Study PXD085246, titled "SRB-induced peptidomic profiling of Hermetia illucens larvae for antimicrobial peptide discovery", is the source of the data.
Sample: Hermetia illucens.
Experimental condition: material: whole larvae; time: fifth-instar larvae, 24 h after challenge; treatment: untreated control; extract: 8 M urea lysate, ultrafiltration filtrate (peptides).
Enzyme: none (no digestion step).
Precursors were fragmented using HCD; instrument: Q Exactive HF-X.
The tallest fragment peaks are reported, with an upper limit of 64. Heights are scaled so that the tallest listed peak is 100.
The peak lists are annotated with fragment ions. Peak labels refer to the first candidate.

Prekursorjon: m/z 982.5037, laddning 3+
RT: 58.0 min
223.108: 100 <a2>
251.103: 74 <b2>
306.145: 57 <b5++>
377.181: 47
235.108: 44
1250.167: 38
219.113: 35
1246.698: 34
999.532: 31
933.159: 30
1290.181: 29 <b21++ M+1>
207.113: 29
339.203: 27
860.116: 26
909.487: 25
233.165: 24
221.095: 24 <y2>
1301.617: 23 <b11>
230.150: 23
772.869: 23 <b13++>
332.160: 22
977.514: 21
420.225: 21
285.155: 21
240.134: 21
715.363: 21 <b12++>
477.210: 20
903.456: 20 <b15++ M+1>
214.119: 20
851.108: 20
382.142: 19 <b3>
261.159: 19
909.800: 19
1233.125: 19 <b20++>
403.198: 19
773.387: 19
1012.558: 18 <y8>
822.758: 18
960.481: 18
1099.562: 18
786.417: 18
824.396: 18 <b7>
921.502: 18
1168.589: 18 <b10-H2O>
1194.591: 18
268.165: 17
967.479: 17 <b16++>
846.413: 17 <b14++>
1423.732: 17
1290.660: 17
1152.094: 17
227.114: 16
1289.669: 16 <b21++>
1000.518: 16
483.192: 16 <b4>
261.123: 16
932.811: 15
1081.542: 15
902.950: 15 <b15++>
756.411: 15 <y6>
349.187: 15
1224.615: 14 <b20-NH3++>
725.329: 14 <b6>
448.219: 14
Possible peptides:
* SYMTKNVKYADKDFLEKQKFIFAM - 99%
Modifications: none; Theoretical neutral mass: 2944.4867 Da; Mass error: +0.9 ppm; Explained intensity: 39%; Cleavages seen: 16 of 23; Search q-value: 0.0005; Protein: Uncharacterized protein (HERILL_LOCUS7955, A0A7R8UQI8); Protein positions: 19-42; Order not fixed by the main ion series: S1-Y2, K8-D11, K17-Q18, K19-F20, A23-M24